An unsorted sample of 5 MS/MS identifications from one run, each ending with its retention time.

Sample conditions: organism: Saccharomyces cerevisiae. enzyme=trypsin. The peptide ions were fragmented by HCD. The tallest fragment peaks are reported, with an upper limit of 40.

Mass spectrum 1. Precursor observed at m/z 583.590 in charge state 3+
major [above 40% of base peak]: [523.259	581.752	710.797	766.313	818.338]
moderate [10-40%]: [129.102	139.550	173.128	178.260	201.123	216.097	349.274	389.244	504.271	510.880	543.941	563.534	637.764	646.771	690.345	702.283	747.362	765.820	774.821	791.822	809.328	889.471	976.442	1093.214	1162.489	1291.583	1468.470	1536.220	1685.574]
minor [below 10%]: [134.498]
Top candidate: ISQEEGEDNGGEDNKK
Confidence: very strong
Other contenders: -
Peaks accounted for:
- 389.244: y(3)
- 504.271: y(4)
- 690.345: y(6)
- 747.362: y(7)
- 976.442: y(9)
- 1162.489: y(11)
- 581.752: y(11)^2+
- 710.797: y(13)^2+
- 774.821: y(14)^2+
- 818.338: y(15)^2+
- 201.123: b(2)
- 129.102: y(1)-H2O
- 637.764: y(12)-NH3^2+
- 702.283: y(13)-NH3^2+
- 765.820: y(14)-H2O^2+
- 766.313: y(14)-NH3^2+
- 809.328: y(15)-H2O^2+
- 173.128: a(2)
- 216.097: SQ internal
Elution time: 35.4 minutes

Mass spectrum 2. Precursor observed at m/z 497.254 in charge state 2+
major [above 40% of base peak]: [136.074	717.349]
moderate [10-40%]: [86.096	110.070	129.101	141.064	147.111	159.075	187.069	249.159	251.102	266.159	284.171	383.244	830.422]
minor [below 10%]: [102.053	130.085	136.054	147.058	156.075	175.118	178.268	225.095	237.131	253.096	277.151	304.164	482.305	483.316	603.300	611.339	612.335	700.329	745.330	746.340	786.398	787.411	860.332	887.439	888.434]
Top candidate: YLNGLEER
Confidence: very strong
Other contenders: -
Peaks accounted for:
- 175.118: y(1)
- 304.164: y(2)
- 603.300: y(5)
- 717.349: y(6)
- 830.422: y(7)
- 277.151: b(2)
- 700.329: y(6)-NH3
- 249.159: a(2)
- 86.096: imm(L/I)
- 102.053: imm(E)
- 136.074: imm(Y)
Elution time: 66.4 minutes

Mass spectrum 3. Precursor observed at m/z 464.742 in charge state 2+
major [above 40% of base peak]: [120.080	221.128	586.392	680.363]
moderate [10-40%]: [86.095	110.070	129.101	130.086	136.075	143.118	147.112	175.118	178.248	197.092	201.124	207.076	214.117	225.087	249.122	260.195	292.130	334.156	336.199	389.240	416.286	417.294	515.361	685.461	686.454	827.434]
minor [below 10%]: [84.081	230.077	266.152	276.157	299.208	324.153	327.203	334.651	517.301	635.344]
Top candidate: TFYQIEK
Confidence: very strong
Other contenders: -
Peaks accounted for:
- 147.112: y(1)
- 276.157: y(2)
- 389.240: y(3)
- 517.301: y(4)
- 680.363: y(5)
- 827.434: y(6)
- 249.122: b(2)
- 129.101: y(1)-H2O
- 130.086: y(1)-NH3
- 221.128: a(2)
- 292.130: YQ internal
- 84.081: imm(K-NH3)
- 86.095: imm(L/I)
- 120.080: imm(F)
- 136.075: imm(Y)
Elution time: 69.6 minutes

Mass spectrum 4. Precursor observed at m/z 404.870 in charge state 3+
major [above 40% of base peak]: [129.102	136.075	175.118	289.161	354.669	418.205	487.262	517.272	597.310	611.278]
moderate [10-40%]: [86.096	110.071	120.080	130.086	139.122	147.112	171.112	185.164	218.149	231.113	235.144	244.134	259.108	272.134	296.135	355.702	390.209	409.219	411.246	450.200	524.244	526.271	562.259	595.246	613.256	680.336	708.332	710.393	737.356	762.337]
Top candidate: ASHSETLPSQR
Confidence: very strong
Other contenders: -
Peaks accounted for:
- 175.118: y(1)
- 390.209: y(3)
- 487.262: y(4)
- 244.134: y(4)^2+
- 296.135: b(3)
- 613.256: b(6)
- 595.246: b(6)-H2O
- 708.332: b(7)-H2O
- 354.669: b(7)-H2O^2+
- 86.096: imm(L/I)
- 110.071: imm(H)
Further peaks fit a co-eluting peptide: AGYVENR, charge 2, m/z 404.70; its peaks: y(2) 289.161, y(3) 418.205, y(4) 517.272, y(5) 680.336, y(6) 737.356
Elution time: 42.9 minutes

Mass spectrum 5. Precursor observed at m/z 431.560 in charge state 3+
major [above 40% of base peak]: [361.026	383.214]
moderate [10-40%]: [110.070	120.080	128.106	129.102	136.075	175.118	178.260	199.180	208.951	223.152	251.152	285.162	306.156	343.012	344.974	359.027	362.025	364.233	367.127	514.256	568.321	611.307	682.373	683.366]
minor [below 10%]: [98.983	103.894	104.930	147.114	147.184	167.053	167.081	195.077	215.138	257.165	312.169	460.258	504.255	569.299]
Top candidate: HLIFGNPMAHR
Confidence: very strong
Other contenders: -
Peaks accounted for:
- 175.118: y(1)
- 383.214: y(3)
- 514.256: y(4)
- 611.307: y(5)
- 306.156: y(5)^2+
- 251.152: b(2)
- 364.233: b(3)
- 568.321: b(5)
- 682.373: b(6)
- 223.152: a(2)
- 110.070: imm(H)
- 120.080: imm(F)
Elution time: 71.4 minutes